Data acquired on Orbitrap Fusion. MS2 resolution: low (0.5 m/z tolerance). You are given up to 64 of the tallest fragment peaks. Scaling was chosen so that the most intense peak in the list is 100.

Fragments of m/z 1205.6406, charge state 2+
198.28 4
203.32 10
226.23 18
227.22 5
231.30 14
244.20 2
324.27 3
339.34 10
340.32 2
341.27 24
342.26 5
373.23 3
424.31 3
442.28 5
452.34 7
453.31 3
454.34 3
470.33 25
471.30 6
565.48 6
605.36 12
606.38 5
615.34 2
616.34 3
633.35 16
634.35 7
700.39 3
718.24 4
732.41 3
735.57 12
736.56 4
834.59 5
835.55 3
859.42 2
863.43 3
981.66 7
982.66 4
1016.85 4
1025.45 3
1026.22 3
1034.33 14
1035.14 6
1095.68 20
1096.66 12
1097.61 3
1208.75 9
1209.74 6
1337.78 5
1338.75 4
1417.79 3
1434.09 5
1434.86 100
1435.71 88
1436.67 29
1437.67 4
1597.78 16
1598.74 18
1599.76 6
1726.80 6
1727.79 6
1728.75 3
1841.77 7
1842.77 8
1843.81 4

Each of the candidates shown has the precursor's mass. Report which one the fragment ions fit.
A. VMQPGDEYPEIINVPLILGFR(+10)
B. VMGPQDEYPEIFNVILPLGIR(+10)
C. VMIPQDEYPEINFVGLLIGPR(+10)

VMIPQDEYPEINFVGLLIGPR(+10), choice C. How many b and y ions does each candidate match? 4 for A, 3 for B and 17 for C.

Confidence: 0.99
Labelled peaks: y13 (1434.86), y13 M+1 (1435.71), y10 (1095.68), y14 M+1 (1598.74), y14 (1597.78), b2 (231.30), y18^2 (1034.33), y11^2 (605.36), y10 M+1 (1096.66), y7 (735.57), a2 (203.32), y3 (339.34), y11 (1208.75), y4 (452.34), y9 (981.66), y11 M+1 (1209.74), y5 (565.48), y8 (834.59), y12 (1337.78), y7 M+1 (736.56), y12 M+1 (1338.75), y9 M+1 (982.66), y8 M+1 (835.55), y13-NH3 (1417.79), b4-NH3 (424.31)